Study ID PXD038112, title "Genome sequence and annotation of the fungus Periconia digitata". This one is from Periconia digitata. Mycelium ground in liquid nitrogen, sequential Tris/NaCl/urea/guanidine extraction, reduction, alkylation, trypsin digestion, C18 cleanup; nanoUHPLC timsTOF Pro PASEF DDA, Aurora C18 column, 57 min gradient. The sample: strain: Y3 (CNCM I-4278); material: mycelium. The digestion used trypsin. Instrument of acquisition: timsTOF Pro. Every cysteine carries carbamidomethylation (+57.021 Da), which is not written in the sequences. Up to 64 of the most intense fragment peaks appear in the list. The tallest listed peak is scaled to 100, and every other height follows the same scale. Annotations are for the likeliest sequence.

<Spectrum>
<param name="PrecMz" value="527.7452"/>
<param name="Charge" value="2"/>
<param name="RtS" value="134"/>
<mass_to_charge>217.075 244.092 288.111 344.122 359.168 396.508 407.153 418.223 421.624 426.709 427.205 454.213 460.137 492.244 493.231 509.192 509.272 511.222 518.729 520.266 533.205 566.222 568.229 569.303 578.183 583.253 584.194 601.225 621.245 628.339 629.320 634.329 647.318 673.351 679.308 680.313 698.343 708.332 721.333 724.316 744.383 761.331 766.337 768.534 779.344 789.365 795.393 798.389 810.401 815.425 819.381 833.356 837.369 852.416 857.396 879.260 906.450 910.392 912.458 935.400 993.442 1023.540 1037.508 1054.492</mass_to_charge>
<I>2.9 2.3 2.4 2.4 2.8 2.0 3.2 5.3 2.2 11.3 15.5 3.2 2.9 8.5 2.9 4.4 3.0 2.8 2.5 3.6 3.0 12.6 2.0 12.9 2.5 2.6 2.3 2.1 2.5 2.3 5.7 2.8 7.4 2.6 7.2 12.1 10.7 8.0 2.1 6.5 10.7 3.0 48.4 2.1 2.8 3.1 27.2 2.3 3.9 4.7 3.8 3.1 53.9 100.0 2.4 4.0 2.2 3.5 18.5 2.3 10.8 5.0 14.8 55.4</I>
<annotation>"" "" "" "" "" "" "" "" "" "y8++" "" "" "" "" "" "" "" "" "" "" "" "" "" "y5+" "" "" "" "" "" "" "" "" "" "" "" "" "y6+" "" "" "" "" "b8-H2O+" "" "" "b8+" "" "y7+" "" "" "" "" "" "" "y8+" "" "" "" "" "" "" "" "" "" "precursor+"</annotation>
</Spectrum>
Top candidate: AMGPEGVHEK (near certain, 99%)
Modified residues: none
Chemical formula: C44H71N13O15S
Theoretical neutral mass: 1053.4913 Da
Bonds covered: 5 of 9
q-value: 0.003
Taxon: Periconia digitata
Specificity: one end was not made by the enzyme
Order not fixed by the main ion series: A1-M2, G6-H8, E9-K10